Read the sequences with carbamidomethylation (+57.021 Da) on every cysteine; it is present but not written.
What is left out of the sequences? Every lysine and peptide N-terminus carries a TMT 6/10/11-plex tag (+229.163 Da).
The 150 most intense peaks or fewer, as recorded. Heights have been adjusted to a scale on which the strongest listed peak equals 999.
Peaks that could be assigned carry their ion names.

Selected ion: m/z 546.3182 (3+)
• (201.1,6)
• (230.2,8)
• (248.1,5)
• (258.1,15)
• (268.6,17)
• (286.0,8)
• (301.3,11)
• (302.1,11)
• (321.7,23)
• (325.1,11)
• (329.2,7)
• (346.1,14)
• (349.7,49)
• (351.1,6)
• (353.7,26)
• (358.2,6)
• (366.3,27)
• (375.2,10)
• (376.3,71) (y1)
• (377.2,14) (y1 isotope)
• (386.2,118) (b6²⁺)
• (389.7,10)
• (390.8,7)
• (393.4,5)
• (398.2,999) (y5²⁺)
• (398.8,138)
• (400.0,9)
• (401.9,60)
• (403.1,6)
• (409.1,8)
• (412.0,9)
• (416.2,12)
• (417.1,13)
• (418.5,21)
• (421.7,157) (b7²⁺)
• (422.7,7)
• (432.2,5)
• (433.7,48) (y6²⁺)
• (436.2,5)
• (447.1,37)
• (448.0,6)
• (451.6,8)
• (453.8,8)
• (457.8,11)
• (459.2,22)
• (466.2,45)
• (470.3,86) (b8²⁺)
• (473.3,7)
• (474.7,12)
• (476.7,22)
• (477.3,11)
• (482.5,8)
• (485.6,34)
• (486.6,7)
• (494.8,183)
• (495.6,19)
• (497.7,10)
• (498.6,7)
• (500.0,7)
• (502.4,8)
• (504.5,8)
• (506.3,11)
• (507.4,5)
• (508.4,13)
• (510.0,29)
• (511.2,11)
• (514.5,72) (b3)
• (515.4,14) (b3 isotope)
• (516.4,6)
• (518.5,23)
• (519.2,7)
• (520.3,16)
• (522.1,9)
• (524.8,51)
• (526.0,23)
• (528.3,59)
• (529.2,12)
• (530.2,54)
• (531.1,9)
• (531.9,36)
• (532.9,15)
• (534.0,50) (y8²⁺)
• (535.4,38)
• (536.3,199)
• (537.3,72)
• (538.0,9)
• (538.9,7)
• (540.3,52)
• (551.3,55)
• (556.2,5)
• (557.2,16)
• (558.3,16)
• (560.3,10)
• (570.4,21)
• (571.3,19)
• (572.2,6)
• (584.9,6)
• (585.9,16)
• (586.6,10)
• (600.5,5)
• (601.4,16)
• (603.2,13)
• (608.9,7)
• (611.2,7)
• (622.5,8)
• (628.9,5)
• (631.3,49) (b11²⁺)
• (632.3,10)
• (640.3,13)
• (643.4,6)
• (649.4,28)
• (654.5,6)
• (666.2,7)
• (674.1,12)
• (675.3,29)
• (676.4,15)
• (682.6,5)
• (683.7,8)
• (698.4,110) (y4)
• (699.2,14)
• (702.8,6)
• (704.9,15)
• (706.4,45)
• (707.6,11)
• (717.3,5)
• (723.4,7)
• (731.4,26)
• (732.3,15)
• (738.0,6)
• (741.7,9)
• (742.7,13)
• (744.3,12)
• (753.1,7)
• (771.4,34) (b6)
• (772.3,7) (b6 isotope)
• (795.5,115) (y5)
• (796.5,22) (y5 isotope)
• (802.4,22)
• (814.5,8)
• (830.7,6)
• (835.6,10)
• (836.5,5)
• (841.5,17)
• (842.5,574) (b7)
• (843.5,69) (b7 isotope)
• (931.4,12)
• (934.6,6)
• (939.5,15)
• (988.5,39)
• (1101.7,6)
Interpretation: NVAGAEAPPPQK - 99%
Modified residues: only the fixed ones | Formula: C67[13C]8H123N17[15N]2O21 | Monoisotopic mass: 1635.9350 Da | Backbone bonds with an ion: 6 of 11 | Taxon: Homo sapiens | Neutral mass: 1635.933 Da | Residues whose order the peaks leave open: N1-A3, A5-E6, P9-Q11

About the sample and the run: This sample is of Homo sapiens origin. The sample: fraction: 18. Proteolytic enzyme: trypsin. These are CID spectra acquired on Orbitrap Fusion Lumos. Fragments were measured at unit resolution, so match them within 0.5 m/z.